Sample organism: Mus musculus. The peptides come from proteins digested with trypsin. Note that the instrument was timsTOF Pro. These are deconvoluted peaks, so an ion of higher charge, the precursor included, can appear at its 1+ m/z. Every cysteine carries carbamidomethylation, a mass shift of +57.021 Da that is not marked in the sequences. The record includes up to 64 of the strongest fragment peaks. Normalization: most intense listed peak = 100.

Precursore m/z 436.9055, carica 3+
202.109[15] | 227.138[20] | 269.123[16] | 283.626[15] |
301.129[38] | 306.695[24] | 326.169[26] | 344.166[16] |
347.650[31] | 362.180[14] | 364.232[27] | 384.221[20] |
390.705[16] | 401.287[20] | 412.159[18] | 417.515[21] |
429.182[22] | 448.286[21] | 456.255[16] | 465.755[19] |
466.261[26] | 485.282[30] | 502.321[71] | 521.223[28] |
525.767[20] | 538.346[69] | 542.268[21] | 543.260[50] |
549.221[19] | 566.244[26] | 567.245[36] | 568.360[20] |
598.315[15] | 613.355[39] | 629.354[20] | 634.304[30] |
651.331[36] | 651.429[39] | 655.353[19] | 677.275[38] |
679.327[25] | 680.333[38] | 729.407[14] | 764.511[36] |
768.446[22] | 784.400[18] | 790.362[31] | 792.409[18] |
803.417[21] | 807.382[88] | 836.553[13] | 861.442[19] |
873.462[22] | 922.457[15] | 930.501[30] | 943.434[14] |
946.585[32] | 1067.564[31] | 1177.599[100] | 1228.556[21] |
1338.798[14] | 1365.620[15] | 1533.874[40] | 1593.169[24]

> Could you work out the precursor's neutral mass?
The m/z less the proton mass (1.00728), all multiplied by 3, is 1307.695 Da.

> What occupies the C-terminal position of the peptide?
That is lysine (K).

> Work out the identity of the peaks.
* 502.321 = y4
* 384.221 = y6(2+) +HQ
* 930.501 = y7 +Y
* 465.755 = y7(2+)
* 1067.564 = y8 +H
* 598.315 = y9(2+) +Q
* 542.268 = b4
* 679.327 = b5 +H
* 807.382 = b6 +Q
* 613.355 = y5-NH3
* 306.695 = y5-H2O(2+)
* 525.767 = y8-NH3(2+)
* 1177.599 = y9-H2O
* 362.180 = b3-NH3
* 790.362 = b6-NH3
* 651.331 = a5
* 429.182 = internal QHY
* 566.244 = internal QHYH

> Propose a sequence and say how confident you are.
1. LQHYHQLLEK 99%